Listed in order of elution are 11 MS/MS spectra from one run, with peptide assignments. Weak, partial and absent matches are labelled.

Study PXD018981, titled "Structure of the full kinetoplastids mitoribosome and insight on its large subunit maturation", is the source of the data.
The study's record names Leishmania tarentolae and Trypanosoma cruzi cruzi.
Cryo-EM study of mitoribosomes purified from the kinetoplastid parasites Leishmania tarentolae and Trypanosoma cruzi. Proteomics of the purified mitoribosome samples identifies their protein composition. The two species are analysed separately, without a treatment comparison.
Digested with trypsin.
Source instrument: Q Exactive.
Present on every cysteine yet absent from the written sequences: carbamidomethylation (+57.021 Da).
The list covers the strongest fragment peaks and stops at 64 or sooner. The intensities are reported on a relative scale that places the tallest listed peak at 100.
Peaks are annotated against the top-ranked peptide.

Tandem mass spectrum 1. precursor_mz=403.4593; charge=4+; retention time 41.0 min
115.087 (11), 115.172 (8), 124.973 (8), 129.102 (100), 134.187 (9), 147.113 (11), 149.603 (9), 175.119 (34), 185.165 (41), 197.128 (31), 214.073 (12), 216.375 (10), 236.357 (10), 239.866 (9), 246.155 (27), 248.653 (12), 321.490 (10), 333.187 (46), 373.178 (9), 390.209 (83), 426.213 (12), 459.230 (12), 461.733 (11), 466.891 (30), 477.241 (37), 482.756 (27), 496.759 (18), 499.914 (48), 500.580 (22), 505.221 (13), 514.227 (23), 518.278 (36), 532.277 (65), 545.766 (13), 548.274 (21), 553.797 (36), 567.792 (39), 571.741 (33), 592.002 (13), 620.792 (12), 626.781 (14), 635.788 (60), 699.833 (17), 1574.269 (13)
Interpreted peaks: y4 at 390.209 | b10++ at 532.277 | y13++ at 635.788 | y15+++ at 499.914 | y3 at 333.187 | a2 at 185.165 | b11++ at 567.792 | y5 at 477.241 | y1 at 175.119 | y12++ at 571.741 | y14+++ at 466.891 | y2 at 246.155 | y11++ at 514.227 | y6 at 548.274 | b9++ at 496.759 | y14++ at 699.833 | y13-H2O++ at 626.781 | y11-H2O++ at 505.221 | y5-H2O at 459.230 | y4-NH3 at 373.178
Best hit: IVKKDVEAAAASGSAR, carrying a calcium ion in place of two protons (+37.947 Da) at an undetermined site (very likely)

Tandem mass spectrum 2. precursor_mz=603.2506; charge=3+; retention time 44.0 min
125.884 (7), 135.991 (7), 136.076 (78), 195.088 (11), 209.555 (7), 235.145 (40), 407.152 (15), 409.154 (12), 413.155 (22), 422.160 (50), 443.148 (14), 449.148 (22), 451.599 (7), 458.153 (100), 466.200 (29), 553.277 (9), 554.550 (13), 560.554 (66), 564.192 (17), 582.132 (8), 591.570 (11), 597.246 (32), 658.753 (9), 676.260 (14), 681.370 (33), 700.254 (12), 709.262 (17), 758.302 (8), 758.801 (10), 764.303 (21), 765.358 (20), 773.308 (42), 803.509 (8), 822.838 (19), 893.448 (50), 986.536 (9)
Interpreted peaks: b8++ at 458.153 | Y immonium at 136.076 | y7 at 893.448 | y13++ at 773.308 | a2 at 235.145 | y5 at 681.370 | precursor-H2O+++ at 597.246 | b8-H2O++ at 449.148 | y13-H2O++ at 764.303 | y14++ at 822.838 | b10++ at 564.192 | y11++ at 676.260 | int(GH) at 195.088
Best hit: YVGHSMSDPDSQYRK, carrying a calcium ion in place of two protons (+37.947 Da) at an undetermined site (toss-up)

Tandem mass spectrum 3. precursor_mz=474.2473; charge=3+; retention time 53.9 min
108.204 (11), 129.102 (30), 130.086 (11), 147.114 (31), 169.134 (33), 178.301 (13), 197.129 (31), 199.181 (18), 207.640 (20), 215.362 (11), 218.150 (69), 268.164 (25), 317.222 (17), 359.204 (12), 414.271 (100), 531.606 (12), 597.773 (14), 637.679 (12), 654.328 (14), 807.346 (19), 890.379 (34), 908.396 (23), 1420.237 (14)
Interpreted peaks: y4 at 414.271 | y2 at 218.150 | b8-H2O at 890.379 | int(VP-CO) at 169.134 | int(VP) at 197.129 | y1 at 147.114 | y1-H2O at 129.102 | int(PVA) at 268.164 | b8 at 908.396 | y4++ at 207.640 | b7 at 807.346 | a2 at 199.181 | y3 at 317.222 | y12++ at 654.328 | y1-NH3 at 130.086
Best hit: ILCHN[-17.0265]GETVPVAK (likely)

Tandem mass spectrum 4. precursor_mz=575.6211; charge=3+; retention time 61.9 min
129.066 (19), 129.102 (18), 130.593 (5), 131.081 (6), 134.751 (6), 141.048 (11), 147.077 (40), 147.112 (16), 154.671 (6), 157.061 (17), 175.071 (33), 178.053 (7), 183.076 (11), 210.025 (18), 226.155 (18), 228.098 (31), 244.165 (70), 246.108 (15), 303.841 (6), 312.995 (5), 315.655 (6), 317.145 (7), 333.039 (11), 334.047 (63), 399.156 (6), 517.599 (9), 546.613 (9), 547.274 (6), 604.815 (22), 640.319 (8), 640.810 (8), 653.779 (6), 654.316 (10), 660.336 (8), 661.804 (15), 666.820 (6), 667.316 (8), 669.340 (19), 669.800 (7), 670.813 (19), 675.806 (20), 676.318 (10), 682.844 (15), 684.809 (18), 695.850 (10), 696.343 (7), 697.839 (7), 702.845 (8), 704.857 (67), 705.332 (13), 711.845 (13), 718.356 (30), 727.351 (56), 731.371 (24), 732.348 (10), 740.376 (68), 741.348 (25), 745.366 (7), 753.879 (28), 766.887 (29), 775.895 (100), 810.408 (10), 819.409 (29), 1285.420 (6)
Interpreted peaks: y15++ at 775.895 | y2 at 244.165 | y14++ at 740.376 | y13++ at 704.857 | a2 at 147.077 | b2 at 175.071 | b3-H2O at 228.098 | y15-H2O++ at 766.887 | y16++ at 819.409 | b15++ at 741.348 | y14-H2O++ at 731.371 | b14-H2O++ at 675.806 | y12++ at 669.340 | y1-H2O at 129.102 | b14++ at 684.809 | y2-H2O at 226.155 | b2-H2O at 157.061 | y1 at 147.112 | b3 at 246.108 | y16-H2O++ at 810.408 | b15-H2O++ at 732.348 | y13-H2O++ at 695.850 | y15+++ at 517.599 | y16+++ at 546.613 | y12-H2O++ at 660.336 | y13-NH3++ at 696.343 | b4 at 317.145
Best hit: SSAAAEAAQTKVQSIPK + a calcium ion in place of two protons (+37.947 Da) (site open) (very likely)

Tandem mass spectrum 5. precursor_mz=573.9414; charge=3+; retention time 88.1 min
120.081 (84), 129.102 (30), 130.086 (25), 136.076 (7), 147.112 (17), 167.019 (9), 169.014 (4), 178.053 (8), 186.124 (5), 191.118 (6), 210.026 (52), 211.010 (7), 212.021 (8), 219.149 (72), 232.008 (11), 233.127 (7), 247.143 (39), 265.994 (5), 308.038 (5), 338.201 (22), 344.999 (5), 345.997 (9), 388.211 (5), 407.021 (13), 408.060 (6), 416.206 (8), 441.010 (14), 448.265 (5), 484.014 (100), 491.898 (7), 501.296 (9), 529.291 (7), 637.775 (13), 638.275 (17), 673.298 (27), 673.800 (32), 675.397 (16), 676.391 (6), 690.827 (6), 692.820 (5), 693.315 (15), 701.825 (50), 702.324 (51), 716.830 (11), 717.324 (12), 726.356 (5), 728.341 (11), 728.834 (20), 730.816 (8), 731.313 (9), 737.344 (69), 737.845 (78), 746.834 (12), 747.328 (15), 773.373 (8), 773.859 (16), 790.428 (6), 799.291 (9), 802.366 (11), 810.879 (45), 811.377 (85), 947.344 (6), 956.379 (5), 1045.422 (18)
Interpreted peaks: y14++ isotope at 811.377 | F immonium at 120.081 | y13++ isotope at 737.845 | a2 at 219.149 | y13++ at 737.344 | y12++ isotope at 702.324 | y12++ at 701.825 | y14++ at 810.879 | b2 at 247.143 | y1-H2O at 129.102 | y1-NH3 at 130.086 | y6++ at 338.201 | y13-NH3++ at 728.834 | b9 at 1045.422 | y1 at 147.112 | y6 at 675.397 | y12-NH3++ at 693.315 | y14-NH3++ at 802.366 | y13-H2O++ at 728.341 | b13++ isotope at 731.313 | b13++ at 730.816 | int(ARGM) at 416.206 | y13+++ at 491.898 | Y immonium at 136.076 | y7 at 790.428 | y12-H2O++ at 692.820 | y4 at 448.265
Best hit: VFAPYNSEDARGMIK with a sodium ion in place of a proton (+21.982 Da); the site is not settled (very likely)

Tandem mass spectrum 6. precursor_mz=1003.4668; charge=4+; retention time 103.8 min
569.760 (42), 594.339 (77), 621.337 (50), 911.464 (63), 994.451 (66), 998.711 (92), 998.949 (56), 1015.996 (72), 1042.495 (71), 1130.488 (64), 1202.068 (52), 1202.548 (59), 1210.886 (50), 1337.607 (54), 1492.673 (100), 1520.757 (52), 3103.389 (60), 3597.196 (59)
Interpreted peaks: y12 at 1492.673 | precursor-NH3++++ at 998.711 | y4 at 594.339 | b18++ at 1015.996 | y8 at 1042.495 | y7 at 911.464 | b22++ at 1202.548 | b5 at 621.337
Best hit: ELHQLLGRPHGFEANN[+0.9840]TDGSNDISAYEMTTDQRYK picked at isotope +2 (long shot); alternatively ELHQLLGRPHGFEAN[+0.9840]NTDGSNDISAYEMTTDQRYK picked at isotope +2 (long shot)

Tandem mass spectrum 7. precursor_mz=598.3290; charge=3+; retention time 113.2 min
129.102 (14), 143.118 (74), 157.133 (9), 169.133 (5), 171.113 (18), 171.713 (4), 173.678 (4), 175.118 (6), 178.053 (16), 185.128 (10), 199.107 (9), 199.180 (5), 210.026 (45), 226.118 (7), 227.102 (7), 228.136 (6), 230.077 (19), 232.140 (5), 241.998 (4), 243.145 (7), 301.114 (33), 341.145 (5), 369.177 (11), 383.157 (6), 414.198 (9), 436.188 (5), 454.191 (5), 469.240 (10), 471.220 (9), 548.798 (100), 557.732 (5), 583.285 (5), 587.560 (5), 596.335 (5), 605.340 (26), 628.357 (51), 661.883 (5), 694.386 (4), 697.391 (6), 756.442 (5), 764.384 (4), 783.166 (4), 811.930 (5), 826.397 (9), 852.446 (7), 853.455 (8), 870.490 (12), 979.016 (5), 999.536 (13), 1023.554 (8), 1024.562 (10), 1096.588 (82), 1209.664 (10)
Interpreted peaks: y9++ at 548.798 | y9 at 1096.588 | a2 at 143.118 | y5 at 628.357 | int(N[+0.9840]NA) at 301.114 | y10++ at 605.340 | int(N[+0.9840]N) at 230.077 | b2 at 171.113 | y8 at 999.536 | y7 at 870.490 | y10 at 1209.664 | int(PENK) at 469.240 | int(AL) at 185.128 | int(IN[+0.9840]NA) at 414.198 | b5 at 471.220 | int(PE-CO) at 199.107 | int(AL-CO) at 157.133 | int(NK) at 243.145 | int(PE) at 227.102 | y1 at 175.118 | b7 at 697.391 | b4-NH3 at 383.157 | y11++ at 661.883 | b5-NH3 at 454.191 | y6 at 756.442 | y2 at 232.140 | y14++ at 811.930 | int(PEN) at 341.145 | y10-H2O++ at 596.335
Best hit: GIN[+0.9840]NALLPENKPWLGR (likely); alternatively GINN[+0.9840]ALLPENKPWLGR (long shot)
The site of the modification is ambiguous.

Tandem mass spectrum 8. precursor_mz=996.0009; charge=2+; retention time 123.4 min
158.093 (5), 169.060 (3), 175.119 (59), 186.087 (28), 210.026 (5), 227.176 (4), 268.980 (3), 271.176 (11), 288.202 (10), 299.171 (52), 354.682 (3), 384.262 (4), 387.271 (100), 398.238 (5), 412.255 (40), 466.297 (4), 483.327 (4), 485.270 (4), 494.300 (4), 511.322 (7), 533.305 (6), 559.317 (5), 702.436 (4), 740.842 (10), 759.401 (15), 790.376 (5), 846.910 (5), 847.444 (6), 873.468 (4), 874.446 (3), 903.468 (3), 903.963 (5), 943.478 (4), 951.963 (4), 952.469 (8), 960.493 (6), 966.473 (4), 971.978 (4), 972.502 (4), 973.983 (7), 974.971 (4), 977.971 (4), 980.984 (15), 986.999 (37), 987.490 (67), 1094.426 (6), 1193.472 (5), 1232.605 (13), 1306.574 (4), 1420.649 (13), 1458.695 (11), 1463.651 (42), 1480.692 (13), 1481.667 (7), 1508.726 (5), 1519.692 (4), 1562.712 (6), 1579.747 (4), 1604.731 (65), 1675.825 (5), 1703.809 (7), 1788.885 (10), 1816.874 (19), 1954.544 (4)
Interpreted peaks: y3 at 387.271 | precursor-NH3++ at 987.490 | b15 at 1604.731 | y1 at 175.119 | b3 at 299.171 | y13-NH3 at 1463.651 | b4 at 412.255 | precursor-H2O++ at 986.999 | b2 at 186.087 | b17 at 1816.874 | b7 at 759.401 | y11 at 1232.605 | a3 at 271.176 | y13++ at 740.842 | y2 at 288.202 | y16-NH3 at 1788.885 | y17-NH3++ isotope at 952.469 | b5 at 511.322 | b16 at 1703.809 | y8 at 960.493 | y14-NH3 at 1562.712 | a2 at 158.093 | y16++ isotope at 903.963 | y5 at 559.317 | y14++ at 790.376 | a5 at 483.327 | a4 at 384.262 | y4-NH3 at 485.270 | int(IL) at 227.176 | b5-NH3 at 494.300 | y17-NH3++ at 951.963 | y14 at 1579.747 | b2-NH3 at 169.060 | y16++ at 903.468
Best hit: ANILVPEANSSWQGDVIR with a sodium ion in place of a proton (+21.982 Da); the site is not settled (very likely)

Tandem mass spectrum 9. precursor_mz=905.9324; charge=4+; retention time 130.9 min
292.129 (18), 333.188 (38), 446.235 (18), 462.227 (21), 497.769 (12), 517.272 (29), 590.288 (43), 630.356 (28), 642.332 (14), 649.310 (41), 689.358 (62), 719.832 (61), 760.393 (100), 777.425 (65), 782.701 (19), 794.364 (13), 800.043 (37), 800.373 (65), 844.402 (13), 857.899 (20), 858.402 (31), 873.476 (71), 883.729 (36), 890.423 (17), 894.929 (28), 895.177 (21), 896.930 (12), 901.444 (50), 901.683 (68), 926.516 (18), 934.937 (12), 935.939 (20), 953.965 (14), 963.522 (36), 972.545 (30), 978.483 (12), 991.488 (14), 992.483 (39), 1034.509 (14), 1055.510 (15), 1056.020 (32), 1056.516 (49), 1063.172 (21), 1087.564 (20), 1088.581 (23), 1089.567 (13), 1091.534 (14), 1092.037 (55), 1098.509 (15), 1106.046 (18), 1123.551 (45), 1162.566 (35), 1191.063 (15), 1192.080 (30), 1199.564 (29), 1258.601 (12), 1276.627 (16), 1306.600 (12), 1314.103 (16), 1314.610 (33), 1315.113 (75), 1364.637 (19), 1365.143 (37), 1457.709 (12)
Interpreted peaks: y7 at 760.393 | y8 at 873.476 | precursor-NH3++++ at 901.683 | y6 at 689.358 | b12++ at 719.832 | y20++ at 1092.037 | b18++ 2nd isotope at 1056.516 | y5 at 590.288 | y12++ at 649.310 | y3 at 333.188 | b23+++ at 883.729 | b20++ at 1162.566 | b18++ isotope at 1056.020 | b14++ isotope at 858.402 | y9 at 972.545 | y28+++ at 1063.172 | y4 at 462.227 | b14++ at 857.899 | int(YQ) at 292.129 | b18++ at 1055.510 | b21++ at 1191.063 | b17++ at 991.488 | y18++ at 953.965 | y10-H2O at 1091.534 | y17-NH3++ at 896.930 | b16++ at 934.937 | b11-NH3 at 1306.600
Best hit: AAYQPEMYRRGDYIPGLQVDGMDVLAVQEGTR with a sodium ion in place of a proton (+21.982 Da) (unlocalised) (toss-up)

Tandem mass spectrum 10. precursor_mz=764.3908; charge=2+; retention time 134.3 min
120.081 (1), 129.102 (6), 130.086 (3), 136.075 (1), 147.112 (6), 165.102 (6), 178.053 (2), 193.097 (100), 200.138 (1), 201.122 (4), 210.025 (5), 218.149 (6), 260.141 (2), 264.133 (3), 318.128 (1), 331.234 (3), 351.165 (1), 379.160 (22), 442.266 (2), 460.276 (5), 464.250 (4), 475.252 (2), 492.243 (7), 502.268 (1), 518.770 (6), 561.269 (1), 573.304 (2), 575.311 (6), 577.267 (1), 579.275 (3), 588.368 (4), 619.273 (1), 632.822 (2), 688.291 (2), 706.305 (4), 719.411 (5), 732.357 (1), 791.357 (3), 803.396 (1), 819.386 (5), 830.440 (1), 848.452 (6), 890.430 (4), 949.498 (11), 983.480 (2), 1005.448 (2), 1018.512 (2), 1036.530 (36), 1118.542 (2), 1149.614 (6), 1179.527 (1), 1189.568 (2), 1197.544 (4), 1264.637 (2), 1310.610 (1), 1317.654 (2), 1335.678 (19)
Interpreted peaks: none
Best hit: no confident match

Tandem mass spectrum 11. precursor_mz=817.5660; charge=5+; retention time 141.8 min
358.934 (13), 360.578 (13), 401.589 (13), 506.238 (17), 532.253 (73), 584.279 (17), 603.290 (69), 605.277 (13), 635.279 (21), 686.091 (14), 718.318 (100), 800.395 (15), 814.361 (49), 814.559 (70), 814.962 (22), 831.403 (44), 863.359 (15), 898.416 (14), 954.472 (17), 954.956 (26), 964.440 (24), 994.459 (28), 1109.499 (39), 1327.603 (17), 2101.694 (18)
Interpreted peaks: y6 at 718.318 | y4 at 532.253 | y5 at 603.290 | y7 at 831.403 | y9 at 1109.499 | y8 at 994.459 | y11 at 1327.603 | b8-H2O at 863.359
Best hit: AMTVDESFPVCNIGAEICAVVM[+15.9949]ESEAFDYLDAPMER picked at isotope +1 (toss-up)